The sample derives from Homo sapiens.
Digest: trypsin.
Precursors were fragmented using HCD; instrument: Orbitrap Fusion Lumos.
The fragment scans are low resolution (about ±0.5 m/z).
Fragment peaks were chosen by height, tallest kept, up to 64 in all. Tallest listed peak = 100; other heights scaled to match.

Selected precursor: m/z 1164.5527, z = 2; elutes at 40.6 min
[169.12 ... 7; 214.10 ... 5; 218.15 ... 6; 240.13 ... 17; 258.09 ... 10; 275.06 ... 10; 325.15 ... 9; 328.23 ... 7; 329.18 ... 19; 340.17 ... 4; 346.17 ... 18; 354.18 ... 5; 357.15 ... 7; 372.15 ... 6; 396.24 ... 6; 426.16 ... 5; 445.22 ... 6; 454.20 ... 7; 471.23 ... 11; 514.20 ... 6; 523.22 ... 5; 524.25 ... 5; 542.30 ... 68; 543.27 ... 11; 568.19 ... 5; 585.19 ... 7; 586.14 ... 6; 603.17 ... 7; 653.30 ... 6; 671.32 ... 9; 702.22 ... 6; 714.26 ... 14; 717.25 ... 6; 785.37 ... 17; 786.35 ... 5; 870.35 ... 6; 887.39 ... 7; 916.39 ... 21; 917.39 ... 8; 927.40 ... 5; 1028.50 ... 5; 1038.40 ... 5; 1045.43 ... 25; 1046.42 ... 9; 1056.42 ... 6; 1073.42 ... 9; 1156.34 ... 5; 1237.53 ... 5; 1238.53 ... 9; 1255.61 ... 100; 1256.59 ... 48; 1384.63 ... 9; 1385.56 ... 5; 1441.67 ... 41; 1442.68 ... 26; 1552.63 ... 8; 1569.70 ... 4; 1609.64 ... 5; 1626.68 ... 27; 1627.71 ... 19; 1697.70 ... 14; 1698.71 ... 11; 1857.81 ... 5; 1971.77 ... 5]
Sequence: VSAVNC[Carbamidomethyl]AGQGEPIEMNEPVQAK - very strong, 99%
Elemental formula: C96H158N28O35S2
Intensity explained: 86%
Backbone bonds with an ion: 17 of 21
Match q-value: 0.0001
Source protein: Titin (TTN, Q8WZ42)
Protein positions: 28169-28190
Species: Homo sapiens
Ion assignments: [(169.12, "b2-H2O"), (218.15, "y2"), (240.13, "b3-H2O"), (258.09, "b3"), (328.23, "y3-H2O"), (329.18, "a4 or y3-NH3"), (340.17, "b4-NH3"), (346.17, "y3"), (357.15, "b4"), (445.22, "y4"), (454.20, "b5-NH3"), (471.23, "b5"), (542.30, "y5"), (543.27, "y5 13C"), (603.17, "a6"), (653.30, "y6-H2O"), (671.32, "y6"), (702.22, "b7"), (785.37, "y7"), (786.35, "y7 13C"), (870.35, "b9-NH3"), (887.39, "b9"), (916.39, "y8"), (917.39, "y8 13C"), (927.40, "b10-NH3"), (1028.50, "y9-NH3"), (1045.43, "y9"), (1046.42, "y9 13C"), (1056.42, "b11-NH3"), (1073.42, "b11"), (1237.53, "y11-H2O"), (1238.53, "y11-NH3"), (1255.61, "y11"), (1256.59, "y11 13C"), (1384.63, "y12"), (1385.56, "y12 13C"), (1441.67, "y13"), (1442.68, "y13 13C"), (1552.63, "y14-NH3"), (1569.70, "y14"), (1609.64, "y15-NH3"), (1626.68, "y15"), (1627.71, "y15 13C"), (1697.70, "y16"), (1698.71, "y16 13C"), (1857.81, "y17"), (1971.77, "y18")]